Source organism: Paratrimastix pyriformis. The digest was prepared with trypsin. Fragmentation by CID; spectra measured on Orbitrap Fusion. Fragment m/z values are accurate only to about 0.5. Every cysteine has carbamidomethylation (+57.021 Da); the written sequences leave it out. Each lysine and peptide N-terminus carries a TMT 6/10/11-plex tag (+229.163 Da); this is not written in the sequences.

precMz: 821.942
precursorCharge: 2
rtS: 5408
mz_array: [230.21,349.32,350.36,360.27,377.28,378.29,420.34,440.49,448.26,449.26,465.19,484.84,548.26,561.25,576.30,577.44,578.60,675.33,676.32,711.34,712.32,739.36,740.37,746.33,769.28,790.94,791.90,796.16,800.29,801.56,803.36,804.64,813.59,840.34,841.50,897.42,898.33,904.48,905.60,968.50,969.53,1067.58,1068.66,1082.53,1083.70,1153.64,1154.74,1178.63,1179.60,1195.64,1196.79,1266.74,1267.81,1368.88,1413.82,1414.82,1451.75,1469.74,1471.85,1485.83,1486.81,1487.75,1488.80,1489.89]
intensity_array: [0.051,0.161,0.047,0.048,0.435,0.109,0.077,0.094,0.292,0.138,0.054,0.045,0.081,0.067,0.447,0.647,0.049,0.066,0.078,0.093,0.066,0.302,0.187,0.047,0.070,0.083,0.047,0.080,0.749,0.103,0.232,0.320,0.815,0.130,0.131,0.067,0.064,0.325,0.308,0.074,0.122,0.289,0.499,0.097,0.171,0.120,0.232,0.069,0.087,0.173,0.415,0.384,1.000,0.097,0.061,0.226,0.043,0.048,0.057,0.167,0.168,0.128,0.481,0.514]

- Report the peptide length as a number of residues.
  The peptide is 13 residues long.

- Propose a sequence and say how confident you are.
  FAQYTGANALTTR
Confidence: confident, 99%
Next best: none close

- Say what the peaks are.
  561.25 -> y5, 675.33 -> y6, 746.33 -> y7, 803.36 -> y8, 904.48 -> y9, 1067.58 -> y10, 1195.64 -> y11, 448.26 -> b2, 576.30 -> b3, 739.36 -> b4, 840.34 -> b5, 897.42 -> b6, 968.50 -> b7, 1082.53 -> b8, 1153.64 -> b9, 360.27 -> y3-NH3, 1178.63 -> y11-NH3, 1451.75 -> b12-NH3, 349.32 -> a1, 420.34 -> a2, 548.26 -> a3, 711.34 -> a4, 377.28 -> y3 or b1, 1266.74 -> y12 or b10, 740.37 -> b4 13C

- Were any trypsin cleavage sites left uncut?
  The peptide contains none.